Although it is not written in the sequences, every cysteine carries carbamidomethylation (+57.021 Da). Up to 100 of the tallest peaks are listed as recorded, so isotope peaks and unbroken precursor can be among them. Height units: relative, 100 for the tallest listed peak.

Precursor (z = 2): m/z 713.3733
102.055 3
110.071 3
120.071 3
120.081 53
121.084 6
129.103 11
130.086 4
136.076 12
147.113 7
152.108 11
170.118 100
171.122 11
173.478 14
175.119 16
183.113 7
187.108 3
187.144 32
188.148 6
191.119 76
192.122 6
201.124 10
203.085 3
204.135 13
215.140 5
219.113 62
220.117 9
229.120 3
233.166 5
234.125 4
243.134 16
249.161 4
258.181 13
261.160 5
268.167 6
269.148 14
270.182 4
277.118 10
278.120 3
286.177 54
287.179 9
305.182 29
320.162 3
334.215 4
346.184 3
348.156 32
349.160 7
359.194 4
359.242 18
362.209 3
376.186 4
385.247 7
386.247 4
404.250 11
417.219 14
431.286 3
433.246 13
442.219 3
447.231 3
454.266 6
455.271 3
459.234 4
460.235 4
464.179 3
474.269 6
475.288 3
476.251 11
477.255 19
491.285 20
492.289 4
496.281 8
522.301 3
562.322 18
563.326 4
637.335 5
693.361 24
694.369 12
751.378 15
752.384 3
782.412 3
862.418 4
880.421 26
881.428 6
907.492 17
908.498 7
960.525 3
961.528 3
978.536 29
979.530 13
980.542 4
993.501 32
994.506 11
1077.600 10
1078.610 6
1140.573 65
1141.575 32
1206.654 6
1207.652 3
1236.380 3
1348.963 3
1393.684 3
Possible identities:
- AK[+86.0368]FLENYDAIR | high, 90%
Precursor mass error: +1.4 ppm | Matched intensity: 34% | Bond coverage: 8 of 10 | From protein: Ubiquitin carboxyl-terminal hydrolase isozyme L3 (Uchl3, Q9JKB1) | Observed mass: 1424.732 Da | Stretches of unproven order: A1-K2, A9-I10
Assigned peaks:
- 102.055: imm E
- 120.081: imm F
- 121.084: imm F isotope
- 136.076: imm Y
- 175.119: y1+
- 258.181: a2+
- 268.167: b2-H2O+
- 269.148: b2-NH3+
- 286.177: b2+
- 287.179: b2+ isotope
- 359.242: y3+
- 376.186: y6++
- 433.246: b3+
- 464.179: int(NYDA)
- 474.269: y4+
- 637.335: y5+
- 751.378: y6+
- 752.384: y6+ isotope
- 862.418: y7-H2O+
- 880.421: y7+
- 881.428: y7+ isotope
- 993.501: y8+
- 994.506: y8+ isotope
- 1140.573: y9+
- 1141.575: y9+ isotope

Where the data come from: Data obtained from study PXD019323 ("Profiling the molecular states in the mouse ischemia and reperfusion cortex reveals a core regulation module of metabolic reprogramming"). Source organism: Mus musculus. The peptides result from digestion with trypsin. Acquisition: HCD on Q Exactive Plus.